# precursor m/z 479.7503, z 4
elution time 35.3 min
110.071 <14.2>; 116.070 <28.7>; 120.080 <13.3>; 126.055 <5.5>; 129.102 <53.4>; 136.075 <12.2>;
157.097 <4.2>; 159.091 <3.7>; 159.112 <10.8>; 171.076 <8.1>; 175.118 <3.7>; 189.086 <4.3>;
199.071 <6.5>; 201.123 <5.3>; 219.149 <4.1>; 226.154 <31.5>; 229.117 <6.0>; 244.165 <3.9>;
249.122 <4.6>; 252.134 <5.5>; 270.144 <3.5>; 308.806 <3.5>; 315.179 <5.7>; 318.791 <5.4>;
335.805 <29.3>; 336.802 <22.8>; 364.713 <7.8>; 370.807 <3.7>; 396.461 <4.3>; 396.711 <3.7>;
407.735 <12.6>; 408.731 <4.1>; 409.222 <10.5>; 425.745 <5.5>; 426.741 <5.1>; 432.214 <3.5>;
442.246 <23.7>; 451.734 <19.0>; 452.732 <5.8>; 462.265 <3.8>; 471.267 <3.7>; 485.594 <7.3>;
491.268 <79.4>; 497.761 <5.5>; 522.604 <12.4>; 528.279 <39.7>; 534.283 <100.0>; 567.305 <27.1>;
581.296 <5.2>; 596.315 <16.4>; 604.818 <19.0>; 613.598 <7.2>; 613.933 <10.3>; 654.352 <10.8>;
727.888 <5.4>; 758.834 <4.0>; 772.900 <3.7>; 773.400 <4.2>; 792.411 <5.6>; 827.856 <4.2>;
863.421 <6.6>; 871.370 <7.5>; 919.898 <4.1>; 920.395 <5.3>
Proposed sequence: ESVEFVCKRGYRLSSR, probability 0.95
Theoretical neutral mass: 1914.9734 Da; Error: -0.7 ppm; Bond coverage: 8 of 15; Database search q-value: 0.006; Observed mass: 1914.972 Da
Peak labels:
  534.283 y13^3
  491.268 y12^3
  567.305 y14^3
  442.246 y11^3
  604.818 y10-17^2
  596.315 y15^3
  120.080 F immonium
  136.075 Y immonium
  654.352 y11-17^2
  409.222 y10^3
  199.071 b2-18
  229.117 internal VE
  792.411 y13-17^2
  727.888 y12-17^2
  201.123 internal LS
  581.296 b15^3
  189.086 a2
  462.265 y4
  175.118 y1

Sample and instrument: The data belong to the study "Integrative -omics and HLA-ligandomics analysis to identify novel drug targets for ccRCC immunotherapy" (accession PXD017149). Taxon: Homo sapiens. No enzymatic digestion preceded the measurement of these peptides. Spectra were recorded on LTQ Orbitrap using HCD fragmentation.